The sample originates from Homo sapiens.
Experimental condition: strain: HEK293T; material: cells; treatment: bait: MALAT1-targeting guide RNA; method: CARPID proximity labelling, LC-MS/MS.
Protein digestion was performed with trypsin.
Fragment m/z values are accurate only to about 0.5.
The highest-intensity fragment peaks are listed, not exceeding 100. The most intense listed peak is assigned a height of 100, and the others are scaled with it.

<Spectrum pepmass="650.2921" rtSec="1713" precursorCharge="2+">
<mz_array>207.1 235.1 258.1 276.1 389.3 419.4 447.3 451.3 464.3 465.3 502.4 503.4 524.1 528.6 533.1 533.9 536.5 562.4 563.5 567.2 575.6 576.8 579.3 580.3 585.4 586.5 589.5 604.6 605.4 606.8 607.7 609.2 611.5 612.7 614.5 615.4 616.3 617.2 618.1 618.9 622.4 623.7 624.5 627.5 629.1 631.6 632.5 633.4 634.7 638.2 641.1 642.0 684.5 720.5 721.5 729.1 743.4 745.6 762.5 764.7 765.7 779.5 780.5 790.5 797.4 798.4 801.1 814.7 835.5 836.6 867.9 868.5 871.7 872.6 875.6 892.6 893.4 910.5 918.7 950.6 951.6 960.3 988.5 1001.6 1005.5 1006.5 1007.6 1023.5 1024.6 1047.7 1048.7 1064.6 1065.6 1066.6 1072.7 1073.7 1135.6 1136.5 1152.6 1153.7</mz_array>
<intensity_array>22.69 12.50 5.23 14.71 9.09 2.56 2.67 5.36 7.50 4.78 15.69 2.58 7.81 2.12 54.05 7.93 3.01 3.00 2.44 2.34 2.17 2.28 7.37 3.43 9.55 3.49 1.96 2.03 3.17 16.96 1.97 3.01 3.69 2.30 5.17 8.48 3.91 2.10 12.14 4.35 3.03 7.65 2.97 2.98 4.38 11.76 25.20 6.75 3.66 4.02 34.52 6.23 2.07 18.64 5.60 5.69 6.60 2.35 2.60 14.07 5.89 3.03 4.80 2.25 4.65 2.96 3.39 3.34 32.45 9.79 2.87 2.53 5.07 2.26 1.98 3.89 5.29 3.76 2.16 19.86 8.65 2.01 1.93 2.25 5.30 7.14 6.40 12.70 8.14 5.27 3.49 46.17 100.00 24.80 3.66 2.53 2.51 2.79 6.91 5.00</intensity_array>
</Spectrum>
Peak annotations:
| m/z | ion |
|---|---|
| 276.1 | y2 |
| 389.3 | y3 |
| 502.4 | y4 |
| 720.5 | y6 |
| 835.5 | y7 |
| 950.6 | y8 |
| 1065.6 | y9 |
| 533.1 | y9^2 |
| 606.8 | y10^2 |
| 235.1 | b2 |
| 632.5 | y5-NH3 |
| 447.3 | b4-H2O |
| 893.4 | b8-H2O |
| 1006.5 | b9-H2O |
| 1135.6 | b10-H2O |
| 1136.5 | b10-NH3 |
| 207.1 | a2 |
| 641.1 | precursor-H2O^2 |
| 503.4 | y4 13C |
| 721.5 | y6 13C |
| 836.6 | y7 13C |
| 951.6 | y8 13C |
| 1066.6 | y9 13C |
Hits:
1) SFN(+0.98)DDAM(+15.99)LIEK, probability 98%
Mods: deamidation on N3 and oxidation on M7 | Elemental formula: C55H86N12O22S | Theoretical neutral mass: 1298.5700 Da | Error: -0.3 ppm | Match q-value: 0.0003 | Source protein: Methylcrotonoyl-CoA carboxylase subunit alpha, mitochondrial (MCCC1, Q96RQ3) | Protein positions: 238-248 | Observed mass: 1298.570 Da